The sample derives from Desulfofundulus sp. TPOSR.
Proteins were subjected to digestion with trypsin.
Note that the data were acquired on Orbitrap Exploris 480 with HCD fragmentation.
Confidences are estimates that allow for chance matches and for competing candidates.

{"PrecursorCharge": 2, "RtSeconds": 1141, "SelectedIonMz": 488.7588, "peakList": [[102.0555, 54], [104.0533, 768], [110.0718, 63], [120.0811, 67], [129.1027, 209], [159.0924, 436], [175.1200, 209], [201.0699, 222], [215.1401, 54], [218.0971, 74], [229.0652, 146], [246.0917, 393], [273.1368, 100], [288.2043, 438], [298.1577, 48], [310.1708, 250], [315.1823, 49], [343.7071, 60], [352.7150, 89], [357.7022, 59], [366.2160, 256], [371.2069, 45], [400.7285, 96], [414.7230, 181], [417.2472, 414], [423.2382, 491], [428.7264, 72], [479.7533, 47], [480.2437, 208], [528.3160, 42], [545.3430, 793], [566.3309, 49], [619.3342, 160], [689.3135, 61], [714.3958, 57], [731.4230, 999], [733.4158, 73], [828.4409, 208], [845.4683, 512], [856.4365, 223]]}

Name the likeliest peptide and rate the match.
MNWKELR
Match confidence: very high
Close rivals: none

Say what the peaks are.
102.0555 imm. E; 104.0533 imm. M; 159.0924 imm. W; 175.1200 y(1); 218.0971 a(2); 229.0652 b(2)-NH3; 246.0917 b(2); 288.2043 y(2); 315.1823 int WK; 357.7022 y(5)-NH3++; 366.2160 y(5)++; 414.7230 y(6)-NH3++; 417.2472 y(3); 423.2382 y(6)++; 479.7533 precursor-H2O++; 480.2437 precursor-NH3++; 528.3160 y(4)-NH3; 545.3430 y(4); 689.3135 b(5); 714.3958 y(5)-NH3; 731.4230 y(5); 828.4409 y(6)-NH3; 845.4683 y(6)